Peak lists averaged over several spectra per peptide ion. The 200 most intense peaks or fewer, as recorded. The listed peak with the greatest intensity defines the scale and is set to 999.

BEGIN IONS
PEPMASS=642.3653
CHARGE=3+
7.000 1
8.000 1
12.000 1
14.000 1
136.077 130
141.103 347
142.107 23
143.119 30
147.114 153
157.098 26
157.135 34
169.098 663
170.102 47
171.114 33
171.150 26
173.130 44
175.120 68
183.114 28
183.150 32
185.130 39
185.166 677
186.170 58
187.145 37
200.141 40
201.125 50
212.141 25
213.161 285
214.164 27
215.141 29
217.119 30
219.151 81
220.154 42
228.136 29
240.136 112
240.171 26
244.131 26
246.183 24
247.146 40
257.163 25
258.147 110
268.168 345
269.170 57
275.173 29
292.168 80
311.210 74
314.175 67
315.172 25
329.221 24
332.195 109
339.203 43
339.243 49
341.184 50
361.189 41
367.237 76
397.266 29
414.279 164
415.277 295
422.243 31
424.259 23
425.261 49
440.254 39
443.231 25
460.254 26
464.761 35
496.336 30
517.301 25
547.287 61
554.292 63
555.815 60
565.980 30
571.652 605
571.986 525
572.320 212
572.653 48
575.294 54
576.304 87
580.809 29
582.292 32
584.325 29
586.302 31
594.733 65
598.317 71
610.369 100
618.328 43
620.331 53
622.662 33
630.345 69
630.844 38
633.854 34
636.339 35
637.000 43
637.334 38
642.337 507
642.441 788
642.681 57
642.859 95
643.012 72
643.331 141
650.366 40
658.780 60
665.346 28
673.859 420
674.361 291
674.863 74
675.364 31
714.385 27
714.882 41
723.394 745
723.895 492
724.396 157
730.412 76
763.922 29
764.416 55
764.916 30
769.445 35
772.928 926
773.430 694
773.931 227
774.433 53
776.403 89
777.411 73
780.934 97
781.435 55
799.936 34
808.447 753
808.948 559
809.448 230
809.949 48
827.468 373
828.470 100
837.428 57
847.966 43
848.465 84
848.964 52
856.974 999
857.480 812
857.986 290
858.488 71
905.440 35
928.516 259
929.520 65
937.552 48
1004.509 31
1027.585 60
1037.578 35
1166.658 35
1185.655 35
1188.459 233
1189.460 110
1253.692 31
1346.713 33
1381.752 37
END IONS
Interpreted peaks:
147.114	y1
275.173	y2
332.195	y3
460.254	y4
547.287	y5
618.328	y6
776.403	y8
905.440	y9
1004.509	y10
580.809	y11^2
630.345	y12^2
1346.713	y13
673.859	y13^2
723.394	y14^2
772.928	y15^2
808.447	y16^2
856.974	y17^2
571.652	y17^3
213.161	b2
257.163	y2-18
258.147	y2-17
315.172	y3-17
443.231	y4-17
665.346	y13-17^2
714.385	y14-18^2
714.882	y14-17^2
763.922	y15-18^2
764.416	y15-17^2
799.936	y16-17^2
847.966	y17-18^2
848.465	y17-17^2
185.166	a2
141.103	internal PA-28
143.119	internal AV-28
169.098	internal PA
171.114	internal AV
268.168	internal PAV
367.237	internal PAVV
142.107	internal PA-28 isotope
170.102	internal PA isotope
186.170	a2 isotope
214.164	b2 isotope
269.170	internal PAV isotope
571.986	y17^3 isotope
572.320	y17^3 2nd isotope
572.653	y17^3 3rd isotope
630.844	y12^2 isotope
674.361	y13^2 isotope
674.863	y13^2 2nd isotope
675.364	y13^2 3rd isotope
723.895	y14^2 isotope
724.396	y14^2 2nd isotope
764.916	y15-17^2 isotope
773.430	y15^2 isotope
773.931	y15^2 2nd isotope
774.433	y15^2 3rd isotope
777.411	y8 isotope
808.948	y16^2 isotope
809.448	y16^2 2nd isotope
809.949	y16^2 3rd isotope
848.964	y17-17^2 isotope
857.480	y17^2 isotope
857.986	y17^2 2nd isotope
858.488	y17^2 3rd isotope
Proposed sequence: VLPAVVSVRVEGTASQGQK
Confidence: 0.99
Other candidates: nothing close
Elemental formula: C83H145N25O27 | Theoretical neutral mass: 1924.0742 Da | Explained intensity: 67% | Backbone bonds with an ion: 16 of 18 | Protein match: Periplasmic pH-dependent serine endoprotease DegQ (degQ, P39099)

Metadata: Biological source: Escherichia coli. The data were collected using HCD fragmentation.